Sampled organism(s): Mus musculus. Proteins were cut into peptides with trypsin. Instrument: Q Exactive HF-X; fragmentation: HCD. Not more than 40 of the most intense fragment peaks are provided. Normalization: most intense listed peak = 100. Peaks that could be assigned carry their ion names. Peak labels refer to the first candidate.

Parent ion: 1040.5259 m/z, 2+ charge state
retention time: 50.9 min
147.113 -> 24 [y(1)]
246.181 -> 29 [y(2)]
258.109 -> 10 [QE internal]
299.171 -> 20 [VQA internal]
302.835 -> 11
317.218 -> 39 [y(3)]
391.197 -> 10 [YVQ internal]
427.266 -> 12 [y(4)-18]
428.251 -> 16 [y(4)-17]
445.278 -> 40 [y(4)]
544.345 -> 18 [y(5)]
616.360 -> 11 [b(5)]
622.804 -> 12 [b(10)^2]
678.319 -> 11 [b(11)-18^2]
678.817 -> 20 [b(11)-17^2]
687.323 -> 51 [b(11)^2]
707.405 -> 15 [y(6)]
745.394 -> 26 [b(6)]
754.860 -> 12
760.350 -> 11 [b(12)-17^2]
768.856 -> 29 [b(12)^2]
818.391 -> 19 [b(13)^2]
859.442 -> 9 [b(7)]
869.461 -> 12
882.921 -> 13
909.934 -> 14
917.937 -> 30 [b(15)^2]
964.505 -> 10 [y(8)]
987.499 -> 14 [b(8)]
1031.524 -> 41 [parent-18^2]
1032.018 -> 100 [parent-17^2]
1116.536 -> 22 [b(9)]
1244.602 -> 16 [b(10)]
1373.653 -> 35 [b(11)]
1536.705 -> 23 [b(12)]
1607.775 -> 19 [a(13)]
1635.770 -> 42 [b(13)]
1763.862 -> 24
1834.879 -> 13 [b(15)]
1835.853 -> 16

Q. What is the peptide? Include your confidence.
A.
1. QARFLENQEQEYVQAVK	98%

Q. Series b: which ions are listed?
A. b5, b6, b7, b8, b9, b10, b11, b12, b13 and b15.

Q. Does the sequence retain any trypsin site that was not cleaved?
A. 1 missed: after R3.